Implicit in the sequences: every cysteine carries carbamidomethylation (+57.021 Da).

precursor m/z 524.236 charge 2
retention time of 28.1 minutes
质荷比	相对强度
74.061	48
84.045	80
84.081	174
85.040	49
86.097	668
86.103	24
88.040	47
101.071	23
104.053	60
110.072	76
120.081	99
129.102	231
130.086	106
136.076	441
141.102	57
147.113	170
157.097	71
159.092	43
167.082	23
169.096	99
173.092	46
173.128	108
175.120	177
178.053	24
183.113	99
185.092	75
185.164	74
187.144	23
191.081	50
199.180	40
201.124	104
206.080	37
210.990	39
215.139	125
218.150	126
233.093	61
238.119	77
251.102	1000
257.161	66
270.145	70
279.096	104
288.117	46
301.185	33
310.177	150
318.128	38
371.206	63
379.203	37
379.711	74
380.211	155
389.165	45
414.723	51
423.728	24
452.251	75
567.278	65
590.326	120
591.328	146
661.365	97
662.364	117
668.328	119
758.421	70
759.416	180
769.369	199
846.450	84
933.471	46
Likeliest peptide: DYTTDAYAK
Estimated confidence: almost certain, 99%
Close rivals: nothing close
PTMs: none
Elemental formula: C46H66N10O18
Theoretical neutral mass: 1046.4557 Da
Matched intensity: 44%
Cleavages seen: 6 of 8
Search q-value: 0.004
Measured neutral mass: 1046.457 Da
Stretches of unproven order: D1-Y2, A6-Y7
Peaks accounted for:
y1 +K	147.113
y2 +A	218.150
y4 +AY	452.251
y5 +D	567.278
y6 +T	668.328
y7 +T	769.369
b2 +DY	279.096
y1-H2O	129.102
y1-NH3	130.086
y2-NH3	201.124
a1	88.040
a2	251.102
int(TDA)	288.117
int(TTD)	318.128
int(TTDA)	389.165
immonium T	74.061
immonium K-NH3	84.081
immonium Y	136.076

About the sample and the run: The sample: organism: human gut metagenome; material: feces; clinical group: healthy; extract: protein fraction from sequential DNA/RNA/protein extraction, in-gel tryptic digest. Proteins were digested with trypsin. Instrument: Q Exactive HF.